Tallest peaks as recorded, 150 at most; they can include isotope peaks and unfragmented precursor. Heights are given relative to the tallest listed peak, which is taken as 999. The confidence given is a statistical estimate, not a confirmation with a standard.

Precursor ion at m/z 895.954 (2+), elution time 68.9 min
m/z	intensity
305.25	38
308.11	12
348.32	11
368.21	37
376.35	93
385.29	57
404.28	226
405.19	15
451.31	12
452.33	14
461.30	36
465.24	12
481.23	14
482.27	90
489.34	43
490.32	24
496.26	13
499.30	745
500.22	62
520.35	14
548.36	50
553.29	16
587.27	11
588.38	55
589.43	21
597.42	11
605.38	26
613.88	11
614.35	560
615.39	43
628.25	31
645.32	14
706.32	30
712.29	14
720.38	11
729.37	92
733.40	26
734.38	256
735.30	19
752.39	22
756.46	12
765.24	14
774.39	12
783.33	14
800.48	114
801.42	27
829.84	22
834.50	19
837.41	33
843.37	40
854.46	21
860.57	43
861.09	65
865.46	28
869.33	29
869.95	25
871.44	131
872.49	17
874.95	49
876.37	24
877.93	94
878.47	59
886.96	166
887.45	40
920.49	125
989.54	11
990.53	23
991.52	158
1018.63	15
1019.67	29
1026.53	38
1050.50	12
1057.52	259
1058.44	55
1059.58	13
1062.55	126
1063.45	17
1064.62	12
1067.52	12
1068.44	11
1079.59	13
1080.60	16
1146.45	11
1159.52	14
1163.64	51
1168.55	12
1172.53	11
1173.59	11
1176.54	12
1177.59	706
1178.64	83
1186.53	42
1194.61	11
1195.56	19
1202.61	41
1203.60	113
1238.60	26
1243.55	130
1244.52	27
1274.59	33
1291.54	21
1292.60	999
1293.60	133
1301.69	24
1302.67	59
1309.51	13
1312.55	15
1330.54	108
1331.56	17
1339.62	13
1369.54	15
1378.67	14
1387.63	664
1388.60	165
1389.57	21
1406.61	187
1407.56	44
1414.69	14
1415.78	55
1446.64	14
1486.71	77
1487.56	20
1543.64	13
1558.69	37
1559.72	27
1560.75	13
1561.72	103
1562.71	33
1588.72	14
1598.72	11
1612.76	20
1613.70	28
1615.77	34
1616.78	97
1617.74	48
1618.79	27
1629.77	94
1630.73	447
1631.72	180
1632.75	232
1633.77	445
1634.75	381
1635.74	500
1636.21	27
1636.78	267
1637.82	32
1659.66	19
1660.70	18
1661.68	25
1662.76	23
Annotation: y3 = 385.29, y4 = 499.30, y5 = 614.35, y6 = 729.37, y7 = 800.48, y8 = 871.44, y9 = 1057.52, y10 = 1186.53, y11 = 1243.55, y12 = 1330.54, y13 = 1387.63, b1 = 404.28, b2 = 461.30, b3 = 548.36, b4 = 605.38, b5 = 734.38, b6 = 920.49, b7 = 991.52, b8 = 1062.55, b9 = 1177.59, b10 = 1292.60, b11 = 1406.61, b13 = 1616.78, y3-NH3 = 368.21, y4-NH3 = 482.27, y8-NH3 = 854.46, b10-H2O = 1274.59, b12-NH3 = 1486.71, a1 = 376.35, a5 = 706.32, precursor-H2O^2 = 886.96, b1 13C = 405.19, y4 13C = 500.22, y5 13C = 615.39, b5 13C = 735.30, y7 13C = 801.42, y8 13C = 872.49, y9 13C = 1058.44, b8 13C = 1063.45, b9 13C = 1178.64, y11 13C = 1244.52, b10 13C = 1293.60, y12 13C = 1331.56, b11 13C = 1407.56, b12-NH3 13C = 1487.56, b13 13C = 1617.74
Peptide: [TMTpro]-VGSGEWAADDNPLR
Conf.: firm
Modifications: a TMTpro tag on the N-terminus
Elemental formula: C71[13C]7H120N20[15N]2O26
Bond coverage: 12 of 13
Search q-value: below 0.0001
From protein: Glycine dehydrogenase (decarboxylating) (gcvP, A0A291Q3R1)
Position in protein: 887-900
Organism: Streptomyces formicae
Observed mass: 1789.893 Da

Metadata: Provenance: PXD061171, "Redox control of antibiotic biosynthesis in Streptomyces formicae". Species of origin: Streptomyces formicae. Experimental condition: material: whole-cell biomass; medium: SFM agar; time: 5 days growth. The sample was digested using trypsin. The spectra come from Orbitrap Eclipse, and fragmentation was by CID. Expect fragment mass errors of up to 0.5 m/z.